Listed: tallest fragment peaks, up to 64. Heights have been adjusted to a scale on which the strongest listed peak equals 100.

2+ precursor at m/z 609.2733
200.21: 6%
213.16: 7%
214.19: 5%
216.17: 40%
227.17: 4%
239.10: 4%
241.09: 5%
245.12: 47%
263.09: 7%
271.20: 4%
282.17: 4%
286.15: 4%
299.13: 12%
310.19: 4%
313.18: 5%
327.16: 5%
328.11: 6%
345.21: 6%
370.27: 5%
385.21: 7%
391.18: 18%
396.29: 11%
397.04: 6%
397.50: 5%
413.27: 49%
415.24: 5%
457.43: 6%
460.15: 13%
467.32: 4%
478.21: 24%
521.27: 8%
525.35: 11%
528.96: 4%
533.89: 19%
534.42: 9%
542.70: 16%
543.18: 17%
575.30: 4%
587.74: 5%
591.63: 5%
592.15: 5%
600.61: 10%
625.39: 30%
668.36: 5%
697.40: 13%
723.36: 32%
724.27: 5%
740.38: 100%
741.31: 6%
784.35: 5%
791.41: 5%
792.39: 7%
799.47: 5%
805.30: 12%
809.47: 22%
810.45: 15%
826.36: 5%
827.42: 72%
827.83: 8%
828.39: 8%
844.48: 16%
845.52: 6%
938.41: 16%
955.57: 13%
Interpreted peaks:
263.09: y2
391.18: y3
478.21: y4
805.30: y7
200.21: b1
299.13: b2
413.27: b3
625.39: b5
740.38: b6
827.42: b7
955.57: b8
245.12: y2-H2O
575.30: y5-H2O
282.17: b2-NH3
396.29: b3-NH3
723.36: b6-NH3
809.47: b7-H2O
938.41: b8-NH3
271.20: a2
385.21: a3
460.15: y8++ or y4-H2O
600.61: precursor-H2O++
724.27: b6-NH3 13C
741.31: b6 13C
810.45: b7-H2O 13C
First choice: [+43.0058]-RVNPDDSKED (80%); or none of these (20%)

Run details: Proteins were proteolysed with trypsin. Fragmentation was carried out by HCD. The fragment scans are low resolution (about ±0.5 m/z).